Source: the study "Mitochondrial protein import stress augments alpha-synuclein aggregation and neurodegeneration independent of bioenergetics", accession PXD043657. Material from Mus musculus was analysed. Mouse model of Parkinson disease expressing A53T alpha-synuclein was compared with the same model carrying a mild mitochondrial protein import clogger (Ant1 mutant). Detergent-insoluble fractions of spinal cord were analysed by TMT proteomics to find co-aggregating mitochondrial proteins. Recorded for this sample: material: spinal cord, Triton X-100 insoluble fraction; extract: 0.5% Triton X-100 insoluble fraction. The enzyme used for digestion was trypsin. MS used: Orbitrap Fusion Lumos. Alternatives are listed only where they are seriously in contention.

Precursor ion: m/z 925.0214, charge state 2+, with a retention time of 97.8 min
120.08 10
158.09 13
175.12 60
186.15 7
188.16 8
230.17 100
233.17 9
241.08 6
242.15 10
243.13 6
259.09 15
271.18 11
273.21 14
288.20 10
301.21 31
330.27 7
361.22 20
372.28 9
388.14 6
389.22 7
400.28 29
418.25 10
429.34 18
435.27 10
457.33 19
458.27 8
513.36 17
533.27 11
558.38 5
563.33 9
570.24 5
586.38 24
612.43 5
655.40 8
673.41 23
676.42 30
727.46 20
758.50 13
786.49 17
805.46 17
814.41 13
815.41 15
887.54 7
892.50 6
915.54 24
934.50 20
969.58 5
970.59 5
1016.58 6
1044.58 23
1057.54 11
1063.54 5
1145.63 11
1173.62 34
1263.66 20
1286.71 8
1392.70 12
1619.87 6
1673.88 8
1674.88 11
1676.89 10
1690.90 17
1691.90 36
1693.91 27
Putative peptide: K[TMT6plex]VESLEEEIQFLR - 90%; or [TMT6plex]-KVESLEEEIQFLR - 5%
Modified residues: a TMT 6/10/11-plex tag on K1; Calculated monoisotopic mass: 1848.0196 Da; Precursor error: +4.7 ppm; Matched intensity: 64%; Cleavages seen: 11 of 12; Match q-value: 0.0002; Source protein: Glial fibrillary acidic protein (Gfap, P03995); Position in protein: 186-198; Protein's organism: Mus musculus; Neutral mass: 1848.028 Da
Fragment assignments for the leading candidate: 230.17 (intact tag), 175.12 (y_1+), 1173.62 (b_8+), 676.42 (y_5+), 915.54 (b_6+), 586.38 (b_3+), 673.41 (b_4+), 1044.58 (b_7+), 1263.66 (y_10+), 934.50 (y_7+), 457.33 (b_2+), 429.34 (a_2+), 786.49 (b_5+), 805.46 (y_6+), 259.09 (internal EE), 758.50 (a_5+), 158.09 (y_1-NH3+), 1392.70 (y_11+), 271.18 (y_2-NH3+), 1145.63 (a_8+), 418.25 (y_3-NH3+), 120.08 (F immonium), 242.15 (internal IQ), 288.20 (y_2+), 435.27 (y_3+), 563.33 (y_4+), 458.27 (b_6++), 1286.71 (b_9+), 655.40 (b_4-H2O+), 389.22 (internal IQF), 887.54 (a_6+), 330.27 (a_1+), 243.13 (internal LE), 1016.58 (a_7+), 241.08 (internal EE-H2O), 388.14 (internal EEE), 1063.54 (y_8+), 558.38 (a_3+)